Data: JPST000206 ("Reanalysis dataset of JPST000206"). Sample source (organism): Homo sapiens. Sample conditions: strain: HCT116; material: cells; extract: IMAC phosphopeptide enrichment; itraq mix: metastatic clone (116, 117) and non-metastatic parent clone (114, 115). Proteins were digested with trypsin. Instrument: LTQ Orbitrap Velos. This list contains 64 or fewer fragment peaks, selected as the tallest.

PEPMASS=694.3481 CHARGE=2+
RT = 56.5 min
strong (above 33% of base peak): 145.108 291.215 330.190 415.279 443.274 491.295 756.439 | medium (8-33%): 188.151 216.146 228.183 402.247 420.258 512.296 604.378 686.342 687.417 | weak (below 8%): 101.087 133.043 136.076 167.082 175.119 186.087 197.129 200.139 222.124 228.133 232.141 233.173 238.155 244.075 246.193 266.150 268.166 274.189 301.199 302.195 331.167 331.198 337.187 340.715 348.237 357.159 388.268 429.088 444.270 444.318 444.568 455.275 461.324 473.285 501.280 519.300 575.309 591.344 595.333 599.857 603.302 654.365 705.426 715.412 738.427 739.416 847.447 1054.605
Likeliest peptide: (+144.10)-ANLC(+57.02)T(+79.97)LAEK(+144.10), almost certain
PTMs: an iTRAQ 4-plex tag on the N-terminus, carbamidomethylation on C4, phosphorylation on T5 and an iTRAQ 4-plex tag on K9 | Formula: C50[13C]6H99N14[15N]2O20PS | Calculated mass: 1386.6822 Da | Mass error: -0.4 ppm | Explained intensity: 72% | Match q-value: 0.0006 | Measured neutral mass: 1386.682 Da | Residues the ladder does not order: none
Marked peaks: 133.043: Imm-C(cam) | 145.108: cleaved tag | 188.151: a1 | 200.139: int(NL-CO) | 216.146: b1 | 228.133: int(NL) | 274.189: y1-NH3 | 291.215: y1 | 302.195: a2 | 330.190: b2 | 402.247: y2-H2O | 415.279: a3 | 420.258: y2 | 443.274: b3 | 473.285: y3-H2O | 491.295: y3 | 575.309: a4 | 603.302: b4 | 604.378: y4 | 686.342: b5-H3PO4 | 687.417: y5-H3PO4 | 847.447: y6-H3PO4